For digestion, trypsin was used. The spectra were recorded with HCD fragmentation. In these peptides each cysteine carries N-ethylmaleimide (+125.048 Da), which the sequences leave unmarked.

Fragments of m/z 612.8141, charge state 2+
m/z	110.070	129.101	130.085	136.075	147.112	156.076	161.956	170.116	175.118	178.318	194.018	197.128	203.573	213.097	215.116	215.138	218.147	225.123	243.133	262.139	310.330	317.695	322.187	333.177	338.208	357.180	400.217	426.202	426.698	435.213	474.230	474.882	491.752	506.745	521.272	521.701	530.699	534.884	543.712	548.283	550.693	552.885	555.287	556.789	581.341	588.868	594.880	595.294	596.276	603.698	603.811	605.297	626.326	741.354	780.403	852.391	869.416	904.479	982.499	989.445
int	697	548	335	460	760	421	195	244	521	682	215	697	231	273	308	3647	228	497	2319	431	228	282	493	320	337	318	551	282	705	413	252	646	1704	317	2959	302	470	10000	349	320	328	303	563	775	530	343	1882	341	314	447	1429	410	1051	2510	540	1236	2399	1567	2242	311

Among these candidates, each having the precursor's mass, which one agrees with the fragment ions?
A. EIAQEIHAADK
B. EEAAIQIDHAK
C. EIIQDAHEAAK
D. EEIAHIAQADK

Which one? C, EIIQDAHEAAK. The number of matched b and y ions is 7 for A, 3 for B, 11 for C and 4 for D.

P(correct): 99%
Peak labels: 110.070 [Imm-H] | 129.101 [y1-H2O] | 130.085 [y1-NH3] | 147.112 [y1] | 215.138 [a2] | 218.147 [y2] | 225.123 [b2-H2O] | 243.133 [b2] | 338.208 [b3-H2O] | 400.217 [y4-H2O] | 426.202 [y8-H2O²⁺] | 426.698 [y8-NH3²⁺] | 435.213 [y8²⁺] | 491.752 [y9²⁺] | 548.283 [y10²⁺] | 555.287 [y5] | 603.811 [precursor-H2O²⁺] | 626.326 [y6] | 741.354 [y7] | 852.391 [y8-NH3] | 869.416 [y8] | 982.499 [y9]